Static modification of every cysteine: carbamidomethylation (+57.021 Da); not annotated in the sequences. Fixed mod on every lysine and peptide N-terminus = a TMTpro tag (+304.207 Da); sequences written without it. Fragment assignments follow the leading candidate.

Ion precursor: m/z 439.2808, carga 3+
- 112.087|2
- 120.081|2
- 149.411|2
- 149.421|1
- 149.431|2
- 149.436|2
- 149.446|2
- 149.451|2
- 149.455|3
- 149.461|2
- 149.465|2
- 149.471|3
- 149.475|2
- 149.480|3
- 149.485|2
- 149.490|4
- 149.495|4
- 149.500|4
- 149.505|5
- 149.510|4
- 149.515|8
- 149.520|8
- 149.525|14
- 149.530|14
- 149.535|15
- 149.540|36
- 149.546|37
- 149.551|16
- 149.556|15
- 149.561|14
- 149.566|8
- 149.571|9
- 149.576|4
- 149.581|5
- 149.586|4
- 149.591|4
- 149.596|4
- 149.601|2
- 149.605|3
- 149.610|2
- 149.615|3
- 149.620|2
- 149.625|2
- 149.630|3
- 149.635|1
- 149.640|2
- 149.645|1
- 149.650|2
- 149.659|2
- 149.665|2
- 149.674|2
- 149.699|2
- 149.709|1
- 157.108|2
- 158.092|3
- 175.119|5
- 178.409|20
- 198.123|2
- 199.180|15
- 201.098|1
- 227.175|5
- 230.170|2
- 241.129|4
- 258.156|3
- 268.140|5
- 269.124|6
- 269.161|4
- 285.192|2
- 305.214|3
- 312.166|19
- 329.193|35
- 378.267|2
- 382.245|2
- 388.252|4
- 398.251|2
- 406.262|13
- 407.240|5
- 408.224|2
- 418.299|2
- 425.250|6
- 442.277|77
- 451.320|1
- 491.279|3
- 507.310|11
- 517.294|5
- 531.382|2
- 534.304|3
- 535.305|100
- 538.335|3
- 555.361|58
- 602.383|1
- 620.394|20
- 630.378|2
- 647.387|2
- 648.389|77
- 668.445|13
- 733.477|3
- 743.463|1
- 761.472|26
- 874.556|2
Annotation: 535.305 (b2) | 442.277 (y4) | 648.389 (b3) | 555.361 (y5) | 329.193 (y3) | 761.472 (b4) | 620.394 (a3) | 312.166 (y3-NH3) | 199.180 (int. II-CO) | 668.445 (y6) | 406.262 (b1) | 507.310 (a2) | 425.250 (y4-NH3) | 517.294 (b2-H2O) | 227.175 (int. II) | 175.119 (y1) | 241.129 (y2-NH3) | 733.477 (a4) | 538.335 (y5-NH3) | 158.092 (y1-NH3) | 258.156 (y2) | 305.214 (whole tag) | 630.378 (b3-H2O) | 874.556 (b5) | 378.267 (a1) | 112.087 (immonium R-NH3) | 157.108 (y1-H2O) | 743.463 (b4-H2O)
Best match: TEIIILAT[Dehydrated]R
Match probability: 90%
Precursor mass error: +0.8 ppm
Share of listed intensity explained: 58%
Protein: Small ribosomal subunit protein uS3 (RPS3, P23396)
Stretches of unproven order: none

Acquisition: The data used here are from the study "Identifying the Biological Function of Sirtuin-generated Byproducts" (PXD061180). Biological source: Homo sapiens. Recorded for this sample: strain: HCT116; material: cell lysate; extract: soluble fraction after 48-58 °C heat gradient; multiplexed treatments: water control, O-acetyl-ADP-ribose, ADP-ribose, nicotinamide, NAD, AMP (1 mM each). The digest was prepared with trypsin. Acquisition details: instrument Orbitrap Fusion Lumos, fragmentation HCD.